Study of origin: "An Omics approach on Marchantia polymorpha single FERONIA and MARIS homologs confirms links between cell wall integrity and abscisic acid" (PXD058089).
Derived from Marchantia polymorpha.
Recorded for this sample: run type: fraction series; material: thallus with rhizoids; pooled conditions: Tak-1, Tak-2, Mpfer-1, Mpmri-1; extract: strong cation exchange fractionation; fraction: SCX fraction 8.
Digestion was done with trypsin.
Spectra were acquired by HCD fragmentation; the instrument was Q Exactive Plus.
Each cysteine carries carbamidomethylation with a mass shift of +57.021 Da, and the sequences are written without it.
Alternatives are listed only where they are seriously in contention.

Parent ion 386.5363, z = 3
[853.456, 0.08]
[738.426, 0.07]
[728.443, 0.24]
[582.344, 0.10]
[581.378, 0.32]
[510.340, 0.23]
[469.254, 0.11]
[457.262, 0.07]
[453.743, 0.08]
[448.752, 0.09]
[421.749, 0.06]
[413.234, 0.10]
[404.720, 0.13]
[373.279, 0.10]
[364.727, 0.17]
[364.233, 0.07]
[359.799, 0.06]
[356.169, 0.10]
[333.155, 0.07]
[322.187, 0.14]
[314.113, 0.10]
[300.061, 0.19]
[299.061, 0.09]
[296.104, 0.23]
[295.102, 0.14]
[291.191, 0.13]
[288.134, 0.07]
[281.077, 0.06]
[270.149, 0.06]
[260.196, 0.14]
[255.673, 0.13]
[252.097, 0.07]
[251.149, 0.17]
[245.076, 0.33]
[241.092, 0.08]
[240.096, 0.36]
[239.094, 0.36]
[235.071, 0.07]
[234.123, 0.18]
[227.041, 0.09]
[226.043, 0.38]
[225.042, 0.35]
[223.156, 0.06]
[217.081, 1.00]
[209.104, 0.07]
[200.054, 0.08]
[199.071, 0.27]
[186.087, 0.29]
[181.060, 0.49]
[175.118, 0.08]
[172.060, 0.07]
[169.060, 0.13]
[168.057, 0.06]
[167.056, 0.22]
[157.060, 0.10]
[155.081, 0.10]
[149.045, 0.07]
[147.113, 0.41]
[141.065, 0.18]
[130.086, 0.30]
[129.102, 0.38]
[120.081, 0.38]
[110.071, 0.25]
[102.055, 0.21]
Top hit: DEANFAHLLK, probability 0.99
Modifications: none | Elemental formula: C52H80N14O16 | Calculated monoisotopic mass: 1156.5877 Da | Intensity explained: 49% | Cleavages seen: 8 of 9 | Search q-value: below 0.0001 | Source protein: SAC domain-containing protein (Mp_1g01680, A0AAF6AKG3) | Residues: 136-145 | Species: Marchantia polymorpha | Precursor neutral mass: 1156.587 Da
Ion assignments: 217.08 -> a2, 147.11 -> y1, 120.08 -> imm(F), 129.10 -> y1-H2O, 245.08 -> b2, 581.38 -> y5, 130.09 -> y1-NH3, 110.07 -> imm(H), 728.44 -> y6, 510.34 -> y4, 102.06 -> imm(E), 364.73 -> y6++, 260.20 -> y2, 322.19 -> internal-AHL, 291.19 -> y5++, 255.67 -> y4++, 469.25 -> internal-FAHL, 356.17 -> internal-FAH, 373.28 -> y3, 413.23 -> y7-NH3++, 448.75 -> y8-NH3++, 457.26 -> y8++, 364.23 -> internal-HLL, 333.16 -> internal-ANF, 421.75 -> y7++